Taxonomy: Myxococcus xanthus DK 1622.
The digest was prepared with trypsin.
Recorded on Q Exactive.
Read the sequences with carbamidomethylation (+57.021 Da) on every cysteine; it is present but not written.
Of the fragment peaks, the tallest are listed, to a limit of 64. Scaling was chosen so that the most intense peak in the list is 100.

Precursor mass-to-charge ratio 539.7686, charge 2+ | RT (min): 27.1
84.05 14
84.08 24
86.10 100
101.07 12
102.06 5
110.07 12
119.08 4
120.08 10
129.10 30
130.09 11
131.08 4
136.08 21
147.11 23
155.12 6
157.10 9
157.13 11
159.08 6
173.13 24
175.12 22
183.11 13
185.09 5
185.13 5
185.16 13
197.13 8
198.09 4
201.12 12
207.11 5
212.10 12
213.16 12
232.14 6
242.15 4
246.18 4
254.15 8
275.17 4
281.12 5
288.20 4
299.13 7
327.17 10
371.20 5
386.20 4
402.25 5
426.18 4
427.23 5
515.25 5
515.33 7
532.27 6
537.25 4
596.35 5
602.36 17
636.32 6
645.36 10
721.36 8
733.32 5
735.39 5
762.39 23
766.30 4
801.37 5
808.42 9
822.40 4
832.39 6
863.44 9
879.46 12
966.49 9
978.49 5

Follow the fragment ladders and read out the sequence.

With a charge of 2+, the precursor at m/z 539.7686 amounts to 1077.523 Da as a neutral molecule.

y series read C-terminus first; origin at water plus a proton (19.018):
y1 175.12: +156.10 = R
y2 288.20: +113.08 = L/I
y3 402.25: +114.05 = N
y4 515.33: +113.08 = L/I
y5 602.36: +87.03 = S
y6 762.39: +160.03 = C(+57.02)
y7 863.44: +101.05 = T
Last y -> MH+ (whole peptide): 215.09 = a gap that fits N + T, or Q + S (order open)

That gives (215.09 Da)TCSLNLR; these steps do not settle the rest. Read L as L or I.

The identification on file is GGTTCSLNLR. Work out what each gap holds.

GGT accounts for the 215.09 gap (calc. 215.091).
Calculated mass 1077.524 Da; observed 1077.523 Da.

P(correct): 99%
Peak identities: imm(L/I) 86.10, y1 175.12, b3-H2O 198.09, y2 288.20, b4-H2O 299.13, y3 402.25, y4 515.33, y5 602.36, y6 762.39, y7 863.44